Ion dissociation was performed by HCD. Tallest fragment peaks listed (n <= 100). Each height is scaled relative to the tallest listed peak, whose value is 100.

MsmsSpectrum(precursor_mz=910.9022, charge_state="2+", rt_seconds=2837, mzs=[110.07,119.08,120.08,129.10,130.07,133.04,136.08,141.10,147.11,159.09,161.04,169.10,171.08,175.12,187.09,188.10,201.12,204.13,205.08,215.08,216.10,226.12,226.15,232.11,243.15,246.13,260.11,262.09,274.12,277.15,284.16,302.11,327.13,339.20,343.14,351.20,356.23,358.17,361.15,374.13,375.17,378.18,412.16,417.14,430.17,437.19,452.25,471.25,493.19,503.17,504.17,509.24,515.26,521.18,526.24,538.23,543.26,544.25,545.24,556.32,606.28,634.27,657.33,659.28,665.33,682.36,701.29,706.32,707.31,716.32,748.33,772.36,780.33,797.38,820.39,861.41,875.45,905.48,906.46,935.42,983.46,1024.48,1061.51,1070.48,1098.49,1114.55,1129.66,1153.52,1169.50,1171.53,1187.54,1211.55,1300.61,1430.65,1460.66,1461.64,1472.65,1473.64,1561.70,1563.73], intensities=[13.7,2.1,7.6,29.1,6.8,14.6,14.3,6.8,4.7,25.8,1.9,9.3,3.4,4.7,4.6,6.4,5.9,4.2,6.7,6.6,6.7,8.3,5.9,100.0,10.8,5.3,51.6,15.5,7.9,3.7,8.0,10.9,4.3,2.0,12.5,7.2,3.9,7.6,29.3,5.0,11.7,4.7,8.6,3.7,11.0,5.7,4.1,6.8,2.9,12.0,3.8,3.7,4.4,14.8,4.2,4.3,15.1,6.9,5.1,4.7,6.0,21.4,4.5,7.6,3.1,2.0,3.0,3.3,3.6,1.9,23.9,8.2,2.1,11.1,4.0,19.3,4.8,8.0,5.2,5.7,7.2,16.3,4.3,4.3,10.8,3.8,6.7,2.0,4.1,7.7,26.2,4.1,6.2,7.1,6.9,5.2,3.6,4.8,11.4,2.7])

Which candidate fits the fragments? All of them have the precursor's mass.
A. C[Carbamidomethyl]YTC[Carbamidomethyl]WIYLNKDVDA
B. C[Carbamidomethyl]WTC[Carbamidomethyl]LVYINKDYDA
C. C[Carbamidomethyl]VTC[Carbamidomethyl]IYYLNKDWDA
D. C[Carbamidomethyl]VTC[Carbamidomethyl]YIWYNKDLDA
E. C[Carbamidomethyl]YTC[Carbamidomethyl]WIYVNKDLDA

Option C.

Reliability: confident
Peak annotations: a2 = 232.11 | b2 = 260.11 | b3 = 361.15 | b9 = 1187.54 | imm. W = 159.09 | y6 = 748.33 | b5 = 634.27 | y7 = 861.41 | y8 = 1024.48 | int TC[Carbamidomethyl] = 262.09 | b4 = 521.18 | a1 = 133.04 | imm. Y = 136.08 | b3-H2O = 343.14 | b4-H2O = 503.17 | int TC[Carbamidomethyl]I = 375.17 | y12 = 1561.70 | int DW = 302.11 | int NK = 243.15 | y12-H2O 2+ = 772.36 | int C[Carbamidomethyl]I = 274.12 | int NKD = 358.17 | b11 = 1430.65 | int NKDW = 544.25 | y11 = 1460.66 | int LNKD = 471.25 | y2 = 205.08 | y10 = 1300.61 | a5 = 606.28 | int VT = 201.12 | int C[Carbamidomethyl]IY = 437.19 | int C[Carbamidomethyl]I-CO = 246.13 | int YY = 327.13 | int TC[Carbamidomethyl]IY = 538.23 | b9-H2O = 1169.50 | int LNK = 356.23 | int IY = 277.15 | int DWD = 417.14 | b11-NH3 2+ = 707.31 | a4 = 493.19